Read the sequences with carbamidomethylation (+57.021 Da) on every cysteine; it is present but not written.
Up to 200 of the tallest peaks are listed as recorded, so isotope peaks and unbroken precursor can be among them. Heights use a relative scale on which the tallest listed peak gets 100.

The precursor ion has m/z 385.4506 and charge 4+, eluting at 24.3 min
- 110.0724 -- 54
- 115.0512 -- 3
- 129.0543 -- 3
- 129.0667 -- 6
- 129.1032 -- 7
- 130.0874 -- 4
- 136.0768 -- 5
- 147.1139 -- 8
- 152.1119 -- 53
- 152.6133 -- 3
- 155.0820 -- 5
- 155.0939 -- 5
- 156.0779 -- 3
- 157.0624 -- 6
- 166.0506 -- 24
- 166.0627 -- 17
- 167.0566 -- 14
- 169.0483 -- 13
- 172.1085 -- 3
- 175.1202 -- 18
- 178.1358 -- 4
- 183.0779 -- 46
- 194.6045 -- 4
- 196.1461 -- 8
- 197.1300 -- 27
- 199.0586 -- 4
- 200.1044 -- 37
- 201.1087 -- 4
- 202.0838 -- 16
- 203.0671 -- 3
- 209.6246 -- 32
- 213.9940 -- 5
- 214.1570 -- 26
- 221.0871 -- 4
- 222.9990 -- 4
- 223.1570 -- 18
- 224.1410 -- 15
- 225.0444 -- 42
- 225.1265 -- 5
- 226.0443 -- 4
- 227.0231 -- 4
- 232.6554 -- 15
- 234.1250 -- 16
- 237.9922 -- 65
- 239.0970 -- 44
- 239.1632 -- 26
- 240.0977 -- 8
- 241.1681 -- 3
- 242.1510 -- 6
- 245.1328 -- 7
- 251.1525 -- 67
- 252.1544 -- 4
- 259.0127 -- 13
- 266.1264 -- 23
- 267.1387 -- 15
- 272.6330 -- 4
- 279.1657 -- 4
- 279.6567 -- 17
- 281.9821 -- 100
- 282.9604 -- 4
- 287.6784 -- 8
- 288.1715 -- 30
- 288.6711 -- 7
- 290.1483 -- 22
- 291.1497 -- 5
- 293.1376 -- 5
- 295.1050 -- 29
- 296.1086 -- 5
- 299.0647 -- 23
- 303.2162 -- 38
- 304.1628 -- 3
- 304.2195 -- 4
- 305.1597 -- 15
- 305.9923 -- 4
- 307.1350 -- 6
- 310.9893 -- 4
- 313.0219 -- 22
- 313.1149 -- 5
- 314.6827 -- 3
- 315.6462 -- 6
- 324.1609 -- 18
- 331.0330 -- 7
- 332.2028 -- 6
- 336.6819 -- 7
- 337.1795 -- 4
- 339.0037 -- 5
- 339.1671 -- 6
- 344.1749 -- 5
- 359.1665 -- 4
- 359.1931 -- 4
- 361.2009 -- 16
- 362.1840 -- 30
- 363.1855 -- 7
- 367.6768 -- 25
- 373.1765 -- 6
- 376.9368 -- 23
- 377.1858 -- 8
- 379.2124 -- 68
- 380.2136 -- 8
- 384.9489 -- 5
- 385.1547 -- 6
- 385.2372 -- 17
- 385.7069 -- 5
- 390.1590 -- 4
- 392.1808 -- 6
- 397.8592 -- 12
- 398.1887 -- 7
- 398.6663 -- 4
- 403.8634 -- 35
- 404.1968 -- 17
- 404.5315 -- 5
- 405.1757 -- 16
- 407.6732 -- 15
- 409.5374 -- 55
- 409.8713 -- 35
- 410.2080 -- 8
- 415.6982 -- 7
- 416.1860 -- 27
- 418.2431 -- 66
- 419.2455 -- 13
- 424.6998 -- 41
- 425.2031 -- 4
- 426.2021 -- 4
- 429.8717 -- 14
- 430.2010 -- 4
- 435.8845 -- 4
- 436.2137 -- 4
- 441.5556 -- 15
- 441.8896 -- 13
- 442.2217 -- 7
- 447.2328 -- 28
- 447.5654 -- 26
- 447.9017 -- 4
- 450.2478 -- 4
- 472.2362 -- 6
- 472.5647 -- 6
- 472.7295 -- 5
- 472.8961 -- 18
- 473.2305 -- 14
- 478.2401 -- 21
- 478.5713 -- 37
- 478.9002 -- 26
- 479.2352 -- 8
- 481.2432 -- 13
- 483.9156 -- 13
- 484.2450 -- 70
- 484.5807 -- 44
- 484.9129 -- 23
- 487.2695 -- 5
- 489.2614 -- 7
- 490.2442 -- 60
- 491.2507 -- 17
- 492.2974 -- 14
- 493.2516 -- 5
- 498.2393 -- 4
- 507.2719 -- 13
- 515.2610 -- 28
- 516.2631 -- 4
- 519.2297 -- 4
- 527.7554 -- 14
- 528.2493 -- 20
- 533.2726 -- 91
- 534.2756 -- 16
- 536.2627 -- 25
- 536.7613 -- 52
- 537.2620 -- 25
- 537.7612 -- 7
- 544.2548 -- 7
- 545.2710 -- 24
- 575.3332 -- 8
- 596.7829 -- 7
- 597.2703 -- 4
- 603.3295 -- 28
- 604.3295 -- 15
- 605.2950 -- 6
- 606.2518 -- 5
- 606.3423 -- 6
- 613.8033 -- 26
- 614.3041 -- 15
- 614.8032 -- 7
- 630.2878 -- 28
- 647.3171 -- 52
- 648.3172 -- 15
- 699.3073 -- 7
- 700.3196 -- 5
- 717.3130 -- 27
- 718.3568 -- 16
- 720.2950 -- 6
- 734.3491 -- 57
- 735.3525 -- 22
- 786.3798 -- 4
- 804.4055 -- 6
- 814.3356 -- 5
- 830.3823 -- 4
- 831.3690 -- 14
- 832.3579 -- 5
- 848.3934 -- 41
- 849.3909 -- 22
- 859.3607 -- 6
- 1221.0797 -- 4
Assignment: AQLHQINSNDDRK
Certainty: 99%
Elemental formula: C62H103N23O23 | Explained intensity: 48% | Backbone bonds with an ion: 11 of 12 | Protein: Calcium-activated chloride channel regulator 2 (CLCA2, Q9UQC9) | Position in protein: 362-374 | Organism: Homo sapiens | Observed mass: 1537.773 Da
Marked peaks: {"110.07": "Imm-H", "129.10": "y1-H2O", "130.09": "y1-NH3", "147.11": "y1", "152.11": "y2++", "152.61": "y2++ iso1", "172.11": "a2", "183.08": "b2-NH3", "200.10": "b2", "201.11": "b2 iso1", "202.08": "internal-NS", "209.62": "y3++", "214.16": "internal-QL-CO", "223.16": "internal-LH-CO", "242.15": "internal-QL", "251.15": "internal-LH", "252.15": "internal-LH iso1", "266.13": "internal-HQ", "267.14": "y4++", "303.22": "y2", "304.22": "y2 iso1", "315.65": "y5-NH3++", "324.16": "y5++", "359.17": "y6-NH3++", "367.68": "y6++", "379.21": "internal-QLH", "380.21": "internal-QLH iso1", "409.54": "y10+++", "409.87": "y10+++ iso1", "410.21": "y10+++ iso2", "415.70": "y7-H2O++", "416.19": "y7-NH3++", "418.24": "y3", "419.25": "y3 iso1", "424.70": "y7++", "425.20": "y7++ iso1", "447.23": "y11+++", "447.57": "y11+++ iso1", "447.90": "y11+++ iso2", "450.25": "b4", "472.24": "y8-H2O++", "472.73": "y8-NH3++", "481.24": "y8++", "492.30": "internal-LHQI", "507.27": "internal-QLHQ", "515.26": "y4-H2O", "516.26": "y4-H2O iso1", "533.27": "y4", "534.28": "y4 iso1", "536.26": "y9-H2O++", "536.76": "y9-NH3++", "537.26": "y9-NH3++ iso1", "537.76": "y9-NH3++ iso2", "545.27": "y9++", "605.30": "y10-NH3++", "613.80": "y10++", "614.30": "y10++ iso1", "614.80": "y10++ iso2", "630.29": "y5-NH3", "647.32": "y5", "648.32": "y5 iso1", "717.31": "y6-NH3", "734.35": "y6", "735.35": "y6 iso1", "830.38": "y7-H2O", "831.37": "y7-NH3", "848.39": "y7", "849.39": "y7 iso1"}

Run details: The sample derives from Homo sapiens. The protease here was trypsin. Fragmentation mode: HCD.